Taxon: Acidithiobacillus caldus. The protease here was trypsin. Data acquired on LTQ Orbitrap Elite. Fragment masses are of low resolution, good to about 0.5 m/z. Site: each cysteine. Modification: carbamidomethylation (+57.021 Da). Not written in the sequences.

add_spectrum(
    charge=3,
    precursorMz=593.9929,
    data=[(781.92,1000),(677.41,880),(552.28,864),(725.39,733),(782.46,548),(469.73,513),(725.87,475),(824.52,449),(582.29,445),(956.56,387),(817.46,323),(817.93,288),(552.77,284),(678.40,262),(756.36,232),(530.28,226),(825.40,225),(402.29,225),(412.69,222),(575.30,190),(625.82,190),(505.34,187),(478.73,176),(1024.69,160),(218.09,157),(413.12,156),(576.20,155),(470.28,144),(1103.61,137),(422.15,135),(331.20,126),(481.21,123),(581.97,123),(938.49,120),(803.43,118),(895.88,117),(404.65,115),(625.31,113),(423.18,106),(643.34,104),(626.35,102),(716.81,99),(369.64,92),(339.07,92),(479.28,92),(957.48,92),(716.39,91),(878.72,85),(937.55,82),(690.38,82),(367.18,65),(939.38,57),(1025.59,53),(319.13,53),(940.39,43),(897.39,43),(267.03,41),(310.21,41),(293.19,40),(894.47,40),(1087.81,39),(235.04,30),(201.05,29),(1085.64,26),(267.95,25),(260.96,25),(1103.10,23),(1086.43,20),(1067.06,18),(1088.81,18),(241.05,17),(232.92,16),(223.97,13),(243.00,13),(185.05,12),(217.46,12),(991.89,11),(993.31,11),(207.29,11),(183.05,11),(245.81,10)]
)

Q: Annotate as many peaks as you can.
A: 218.09 [y2 +AK] | 331.20 [y3 +L] | 402.29 [y4 +A] | 530.28 [y5 +Q] | 677.41 [y6 +F] | 824.52 [y7 +F] | 937.55 [y8 +L] | 1024.69 [y9 +S] | 643.34 [b6] | 756.36 [b7 +L] | 422.15 [b8(2+) +S] | 956.56 [b9 +L] | 478.73 [b9(2+)] | 1103.61 [b10 +F] | 552.28 [b10(2+)] | 625.82 [b11(2+) +F] | 725.39 [b13(2+) +QA] | 781.92 [b14(2+) +L] | 817.46 [b15(2+) +A] | 201.05 [y2-NH3] | 625.31 [b6-H2O] | 938.49 [b9-H2O] | 1085.64 [b10-H2O] | 716.39 [b13-H2O(2+)] | 469.73 [y8(2+) or b9-H2O(2+)] | 678.40 [y6 M+1] | 825.40 [y7 M+1] | 939.38 [b9-H2O M+1] | 957.48 [b9 M+1] | 1025.59 [y9 M+1]

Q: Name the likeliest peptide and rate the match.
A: QGLENTLSLFFQALAK (99%)

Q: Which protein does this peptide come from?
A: Protein GrpE (grpE, A0A1E7YX74), residues 103 to 118.

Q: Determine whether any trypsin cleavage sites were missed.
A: Count: 0.

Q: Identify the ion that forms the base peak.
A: The peak at m/z 781.92 comes from b14(2+), that is, the first 14 residues (QGLENTLSLFFQAL), charge 2+.

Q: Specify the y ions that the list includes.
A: y2, y3, y4, y5, y6, y7, y8 and y9.